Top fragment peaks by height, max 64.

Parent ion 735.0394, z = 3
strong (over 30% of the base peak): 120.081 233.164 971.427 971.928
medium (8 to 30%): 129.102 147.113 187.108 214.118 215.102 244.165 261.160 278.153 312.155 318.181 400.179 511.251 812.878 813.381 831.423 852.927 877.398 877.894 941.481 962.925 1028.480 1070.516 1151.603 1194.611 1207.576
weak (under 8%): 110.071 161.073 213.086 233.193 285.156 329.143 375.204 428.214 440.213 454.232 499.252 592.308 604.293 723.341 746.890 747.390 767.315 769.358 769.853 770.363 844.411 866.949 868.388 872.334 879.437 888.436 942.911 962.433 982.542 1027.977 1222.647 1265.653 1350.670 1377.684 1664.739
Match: VDVNAPDVQAPDWHLK[Carbamyl]MPK
Confidence: strong
Modifications: carbamylation on K16; Monoisotopic mass: 2202.0892 Da; Error: +3.3 ppm; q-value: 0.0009; Source protein: Neuroblast differentiation-associated protein AHNAK (AHNAK, Q09666); Position in protein: 2494-2512; Observed mass: 2202.096 Da; Residues the ladder does not order: V1-D2, V3-N4, P6-D7, V8-Q9, P11-D12, W13-K16
Assigned peaks: 147.113 y1+, 244.165 y2+, 375.204 y3+, 982.542 y7+, 1194.611 y9+, 1265.653 y10+, 746.890 y12++, 852.927 y14++, 888.436 y15++, 215.102 b2+, 428.214 b4+, 499.252 b5+, 129.102 y1-H2O+, 844.411 y14-NH3++, 879.437 y15-H2O++, 187.108 a2+, 110.071 imm(H), 747.390 y12++ M+1

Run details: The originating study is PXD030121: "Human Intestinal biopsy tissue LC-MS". The specimen is from Homo sapiens. Sample details: material: colon biopsy tissue; clinical group: severe ulcerative colitis; treatment: none (no infliximab history). Enzyme: trypsin. Fragmentation was carried out by HCD, with Orbitrap Exploris 480 as the instrument.